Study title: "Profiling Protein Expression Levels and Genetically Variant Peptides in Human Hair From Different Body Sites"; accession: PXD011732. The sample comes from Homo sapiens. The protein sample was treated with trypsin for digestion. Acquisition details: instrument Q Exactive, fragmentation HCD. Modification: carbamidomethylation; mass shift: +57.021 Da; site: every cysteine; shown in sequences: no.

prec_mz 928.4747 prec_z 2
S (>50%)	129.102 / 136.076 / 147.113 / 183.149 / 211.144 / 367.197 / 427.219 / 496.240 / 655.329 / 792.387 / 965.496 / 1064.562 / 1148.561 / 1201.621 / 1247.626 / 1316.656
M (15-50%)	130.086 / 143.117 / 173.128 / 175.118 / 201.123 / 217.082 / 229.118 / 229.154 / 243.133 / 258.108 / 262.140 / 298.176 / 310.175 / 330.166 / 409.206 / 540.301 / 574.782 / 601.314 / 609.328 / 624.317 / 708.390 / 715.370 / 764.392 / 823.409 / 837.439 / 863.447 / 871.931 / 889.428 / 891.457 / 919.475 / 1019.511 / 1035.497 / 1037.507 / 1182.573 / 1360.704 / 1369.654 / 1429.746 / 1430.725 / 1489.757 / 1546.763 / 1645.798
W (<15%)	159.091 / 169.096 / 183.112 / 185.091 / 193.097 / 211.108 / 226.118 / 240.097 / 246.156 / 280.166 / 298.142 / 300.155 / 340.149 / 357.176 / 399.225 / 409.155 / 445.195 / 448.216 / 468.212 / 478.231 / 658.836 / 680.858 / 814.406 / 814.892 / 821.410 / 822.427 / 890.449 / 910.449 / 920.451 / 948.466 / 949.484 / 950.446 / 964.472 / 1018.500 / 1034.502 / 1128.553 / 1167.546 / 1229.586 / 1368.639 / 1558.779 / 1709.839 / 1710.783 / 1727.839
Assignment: (+26.02)-LASELDHVQEVLEGYK (unlikely, 30%); alternatively none of these (likely, 70%)
Assigned peaks: 129.102 (y1-H2O) | 130.086 (y1-NH3) | 136.076 (immonium Y) | 147.113 (y1) | 183.149 (a2) | 201.123 (int. LD-CO) | 211.144 (b2) | 217.082 (int. SE) | 229.118 (int. LD) | 240.097 (int. QE-H2O) | 243.133 (int. EL) | 258.108 (int. QE) | 280.166 (b3-H2O) | 298.176 (b3) | 300.155 (int. LEG) | 310.175 (y2) | 330.166 (int. SEL) | 357.176 (int. VQE) | 367.197 (y3) | 399.225 (a4) | 409.206 (b4-H2O) | 427.219 (b4) | 445.195 (int. SELD) | 478.231 (y4-H2O) | 496.240 (y4) | 540.301 (b5) | 574.782 (b10 2+) | 601.314 (y10 2+) | 609.328 (y5) | 624.317 (b11 2+) | 655.329 (b6) | 658.836 (y11 2+) | 680.858 (b12 2+) | 708.390 (y6) | 715.370 (y12 2+) | 764.392 (a7) | 792.387 (b7) | 814.406 (y14-H2O 2+) | 814.892 (y14-NH3 2+) | 823.409 (y14 2+) | 837.439 (y7) | 891.457 (b8) | 919.475 (parent-H2O 2+) | 948.466 (y8-NH3) | 965.496 (y8) | 1019.511 (b9) | 1064.562 (y9) | 1148.561 (b10) | 1201.621 (y10) | 1247.626 (b11) | 1316.656 (y11) | 1360.704 (b12) | 1429.746 (y12) | 1489.757 (b13) | 1546.763 (b14) | 1558.779 (y13) | 1645.798 (y14) | 1709.839 (b15)